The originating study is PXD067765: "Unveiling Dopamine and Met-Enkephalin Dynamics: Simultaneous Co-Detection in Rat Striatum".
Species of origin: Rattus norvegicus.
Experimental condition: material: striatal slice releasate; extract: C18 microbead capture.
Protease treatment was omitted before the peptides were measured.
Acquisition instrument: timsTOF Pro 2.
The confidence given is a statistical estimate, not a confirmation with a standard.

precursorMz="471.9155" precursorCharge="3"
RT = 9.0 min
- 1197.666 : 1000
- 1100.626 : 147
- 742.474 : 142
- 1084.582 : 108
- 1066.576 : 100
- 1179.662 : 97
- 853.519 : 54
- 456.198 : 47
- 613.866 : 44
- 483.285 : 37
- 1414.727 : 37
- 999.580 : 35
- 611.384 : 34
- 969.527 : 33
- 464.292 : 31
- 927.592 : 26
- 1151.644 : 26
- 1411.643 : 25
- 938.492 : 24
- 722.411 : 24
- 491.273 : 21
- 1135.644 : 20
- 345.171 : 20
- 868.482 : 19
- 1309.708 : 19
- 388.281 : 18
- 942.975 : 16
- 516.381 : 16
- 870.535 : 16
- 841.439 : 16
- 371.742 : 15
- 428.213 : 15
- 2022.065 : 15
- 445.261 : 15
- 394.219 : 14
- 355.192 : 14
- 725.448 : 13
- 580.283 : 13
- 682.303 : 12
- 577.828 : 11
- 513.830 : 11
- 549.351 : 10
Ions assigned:
m/z 355.192: int PEK
m/z 371.742: y6++
m/z 388.281: y3
m/z 456.198: int PTEQ
m/z 483.285: int PEKK
m/z 516.381: y4
m/z 611.384: int PEKKK
m/z 682.303: int PTEQPE
m/z 725.448: y6-NH3
m/z 742.474: y6
m/z 853.519: y7-NH3
m/z 870.535: y7
m/z 999.580: y8
m/z 1100.626: y9
m/z 1179.662: y10-H2O
m/z 1197.666: y10
m/z 1309.708: y11-NH3
First choice: SEPTEQPEKKKI (near certain, 99%)
Modifications: none
Elemental formula: C61H104N16O22
Error: -18.7 ppm
Bond coverage: 7 of 11
Protein: Atlastin-1 (Atl1, Q6PST4)
Observed mass: 1412.725 Da